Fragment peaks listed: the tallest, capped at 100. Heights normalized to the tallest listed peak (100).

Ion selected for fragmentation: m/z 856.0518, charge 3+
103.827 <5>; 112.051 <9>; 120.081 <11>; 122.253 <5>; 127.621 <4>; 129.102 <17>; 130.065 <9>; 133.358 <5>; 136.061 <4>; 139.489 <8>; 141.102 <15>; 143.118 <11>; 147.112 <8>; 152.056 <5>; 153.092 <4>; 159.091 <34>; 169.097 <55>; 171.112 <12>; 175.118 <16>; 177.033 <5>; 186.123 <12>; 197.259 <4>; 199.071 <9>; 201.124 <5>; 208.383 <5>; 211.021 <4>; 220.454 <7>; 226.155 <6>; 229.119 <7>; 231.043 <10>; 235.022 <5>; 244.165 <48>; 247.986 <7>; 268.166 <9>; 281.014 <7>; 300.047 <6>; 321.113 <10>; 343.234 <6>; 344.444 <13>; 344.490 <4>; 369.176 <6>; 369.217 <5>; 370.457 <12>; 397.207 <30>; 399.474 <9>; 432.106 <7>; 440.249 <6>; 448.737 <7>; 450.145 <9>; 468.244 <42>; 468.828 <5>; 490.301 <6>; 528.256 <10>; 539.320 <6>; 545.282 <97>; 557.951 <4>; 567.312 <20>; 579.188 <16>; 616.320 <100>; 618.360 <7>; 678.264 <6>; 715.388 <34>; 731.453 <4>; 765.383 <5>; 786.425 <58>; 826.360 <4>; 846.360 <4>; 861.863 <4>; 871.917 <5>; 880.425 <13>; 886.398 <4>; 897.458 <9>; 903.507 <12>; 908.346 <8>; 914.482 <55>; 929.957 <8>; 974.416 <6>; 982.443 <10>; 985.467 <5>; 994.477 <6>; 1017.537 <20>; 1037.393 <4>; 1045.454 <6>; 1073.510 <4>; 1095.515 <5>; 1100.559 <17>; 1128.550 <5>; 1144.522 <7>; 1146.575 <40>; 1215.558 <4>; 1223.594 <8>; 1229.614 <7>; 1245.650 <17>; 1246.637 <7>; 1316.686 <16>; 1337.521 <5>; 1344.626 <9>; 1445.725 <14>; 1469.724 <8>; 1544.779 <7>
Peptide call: LGC[+305.0682]EVTEGKDEWQAVAPSWR
Certainty: very likely, 90%
Other candidates: none close
PTMs: glutathionylation on C3 | Chemical formula: C109H164N30O38S2 | Monoisotopic mass: 2565.1264 Da | Backbone bonds with an ion: 15 of 19 | Measured neutral mass: 2565.134 Da | Stretches of unproven order: L1-G2, G8-K9, P17-W19
Peaks accounted for: 141.10: int(AP-28); 143.12: a2; 159.09: imm W; 169.10: int(AP); 171.11: b2; 175.12: y1; 186.12: int(GK); 201.12: int(VT); 229.12: int(EV); 268.17: int(VAP); 448.74: y8-18(2+); 528.26: y4-17; 545.28: y4; 579.19: b3; 616.32: y5; 715.39: y6; 765.38: y13(2+); 786.43: y7; 871.92: y15-17(2+); 880.43: y15(2+); 897.46: y8-17; 908.35: b6; 914.48: y8; 929.96: y16(2+); 985.47: y17-18(2+); 994.48: y17(2+); 1037.39: b7; 1100.56: y9; 1229.61: y10; 1337.52: b10; 1344.63: y11

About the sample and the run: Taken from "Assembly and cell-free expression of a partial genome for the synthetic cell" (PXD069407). Conditions of this sample: material: cell-free expression reaction (PURE system); time: 16 h at 37 °C; extract: tryptic digest. Protease: trypsin. MS/MS acquired on Q Exactive.